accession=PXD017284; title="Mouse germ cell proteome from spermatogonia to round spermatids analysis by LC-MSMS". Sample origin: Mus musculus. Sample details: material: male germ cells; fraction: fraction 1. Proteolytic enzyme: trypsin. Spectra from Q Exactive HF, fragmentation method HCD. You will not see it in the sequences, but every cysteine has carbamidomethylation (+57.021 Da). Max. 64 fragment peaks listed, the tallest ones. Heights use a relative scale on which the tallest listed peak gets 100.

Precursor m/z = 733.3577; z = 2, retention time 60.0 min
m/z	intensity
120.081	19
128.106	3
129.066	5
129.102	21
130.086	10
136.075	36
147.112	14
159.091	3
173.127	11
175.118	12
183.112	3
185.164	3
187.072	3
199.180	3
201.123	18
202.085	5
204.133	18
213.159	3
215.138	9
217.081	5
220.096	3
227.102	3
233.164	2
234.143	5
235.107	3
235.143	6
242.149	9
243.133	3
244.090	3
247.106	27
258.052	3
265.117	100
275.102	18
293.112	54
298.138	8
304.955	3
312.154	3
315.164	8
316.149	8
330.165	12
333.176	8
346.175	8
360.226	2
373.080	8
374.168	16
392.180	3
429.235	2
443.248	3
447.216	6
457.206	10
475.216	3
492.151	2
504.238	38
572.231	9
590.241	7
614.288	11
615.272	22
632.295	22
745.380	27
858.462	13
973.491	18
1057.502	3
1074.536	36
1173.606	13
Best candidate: EYVTDLLQGNEGK
Confidence: very high
Also possible: none
Modifications: none | Precursor mass error: -6.0 ppm | Share of listed intensity explained: 78% | Protein: Activating signal cointegrator 1 (Trip4, Q9QXN3) | Stretches of unproven order: E1-Y2
What each peak is: y1 at 147.112, y2 at 204.133, y3 at 333.176, y4 at 447.216, y5 at 504.238, y6 at 632.295, y7 at 745.380, y8 at 858.462, y9 at 973.491, y10 at 1074.536, y11 at 1173.606, b2 at 293.112, b3 at 392.180, y1-18 at 129.102, y1-17 at 130.086, y3-18 at 315.164, y3-17 at 316.149, y6-18 at 614.288, y6-17 at 615.272, y10-17 at 1057.502, b2-18 at 275.102, b3-18 at 374.168, b4-18 at 475.216, b5-18 at 590.241, a2 at 265.117, int VT-28 at 173.127, int VT-18 at 183.112, int EG at 187.072, int VT at 201.123, int TD at 217.081, int LQ at 242.149, int NE at 244.090, int TDL-18 at 312.154, int TDL at 330.165, int VTDL at 429.235, int TDLL at 443.248, immonium Y at 136.075